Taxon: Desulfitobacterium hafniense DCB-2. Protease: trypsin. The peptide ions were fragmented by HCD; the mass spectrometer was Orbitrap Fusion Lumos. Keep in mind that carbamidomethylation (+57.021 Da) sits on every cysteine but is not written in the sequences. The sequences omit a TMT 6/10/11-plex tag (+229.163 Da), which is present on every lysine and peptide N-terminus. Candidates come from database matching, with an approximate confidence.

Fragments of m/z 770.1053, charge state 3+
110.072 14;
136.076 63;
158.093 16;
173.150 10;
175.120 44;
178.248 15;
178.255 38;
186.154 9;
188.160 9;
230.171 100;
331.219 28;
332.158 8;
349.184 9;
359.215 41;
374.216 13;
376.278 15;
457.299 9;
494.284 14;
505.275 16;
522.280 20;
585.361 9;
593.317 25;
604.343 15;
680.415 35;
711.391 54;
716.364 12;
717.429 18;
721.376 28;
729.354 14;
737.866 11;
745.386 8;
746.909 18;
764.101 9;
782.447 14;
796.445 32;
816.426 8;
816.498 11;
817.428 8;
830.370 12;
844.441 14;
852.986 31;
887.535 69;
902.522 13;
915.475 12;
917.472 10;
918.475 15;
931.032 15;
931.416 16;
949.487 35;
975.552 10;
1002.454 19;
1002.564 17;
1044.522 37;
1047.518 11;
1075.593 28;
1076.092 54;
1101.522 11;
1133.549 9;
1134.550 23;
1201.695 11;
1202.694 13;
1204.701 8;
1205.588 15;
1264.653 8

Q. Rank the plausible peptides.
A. {"EYAQLDKDAVLVGVSSR": 0.99}

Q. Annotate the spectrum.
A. cleaved tag 230.171, y9 887.535, imm. Y 136.076, b8++ 711.391, y1 175.120, b1 359.215, b6 949.487, y11++ 680.415, b10++ 796.445, b11++ 852.986, b4 721.376, a1 331.219, b3 593.317, b2 522.280, b9++ 746.909, y7 717.429, y10 1002.564, y5 505.275, y1-NH3 158.093, y6 604.343, b13++ 931.032, a2 494.284, b12++ 902.522, y8 816.498, y16++ 975.552, prec-H2O+++ 764.101, y3 349.184, y3-NH3 332.158, b5-NH3 817.428

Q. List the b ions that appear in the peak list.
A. b1, b2, b3, b4, b6, b8, b9, b10, b11, b12 and b13.

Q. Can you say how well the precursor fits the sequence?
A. The calculated value is m/z 770.1019, and the resulting error is +4.4 ppm.

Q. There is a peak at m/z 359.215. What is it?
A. m/z 359.215 is due to b1, that is, the first residue (E), charge 1+.